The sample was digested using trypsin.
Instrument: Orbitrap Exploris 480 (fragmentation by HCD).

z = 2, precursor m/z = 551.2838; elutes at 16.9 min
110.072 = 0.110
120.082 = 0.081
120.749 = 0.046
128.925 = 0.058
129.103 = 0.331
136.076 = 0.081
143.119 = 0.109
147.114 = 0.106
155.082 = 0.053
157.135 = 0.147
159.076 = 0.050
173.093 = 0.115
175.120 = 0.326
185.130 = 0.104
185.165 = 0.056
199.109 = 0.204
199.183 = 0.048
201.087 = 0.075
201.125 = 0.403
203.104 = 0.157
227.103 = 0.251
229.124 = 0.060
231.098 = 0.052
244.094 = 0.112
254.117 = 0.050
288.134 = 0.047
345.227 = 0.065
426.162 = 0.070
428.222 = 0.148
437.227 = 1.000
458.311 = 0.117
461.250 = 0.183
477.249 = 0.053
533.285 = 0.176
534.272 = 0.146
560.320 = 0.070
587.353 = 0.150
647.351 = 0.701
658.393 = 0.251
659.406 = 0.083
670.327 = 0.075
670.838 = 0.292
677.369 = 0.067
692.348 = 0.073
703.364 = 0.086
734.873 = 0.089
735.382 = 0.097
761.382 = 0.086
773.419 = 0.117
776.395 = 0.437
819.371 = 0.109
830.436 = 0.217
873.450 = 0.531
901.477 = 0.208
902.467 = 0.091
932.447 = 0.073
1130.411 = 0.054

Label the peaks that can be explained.
y1 +R 175.12
y3 +AV 345.23
y4 +L 458.31
y5 +E 587.35
y6 +A 658.39
y7 +D 773.42
y8 +G 830.44
y9 +A 901.48
b2 +EA 201.09
b3-H2O 254.12
b5-H2O 426.16
a2 173.09

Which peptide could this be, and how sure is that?
1. EAAGDAELAVR	confident

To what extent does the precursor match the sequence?
The calculated m/z is 551.2804, so the error is +6.2 ppm.

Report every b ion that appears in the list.
b2.

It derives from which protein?
Uncharacterized protein (C3Y92_09425, A0A4P6HN40, Solidesulfovibrio carbinolicus), residues 85 to 95.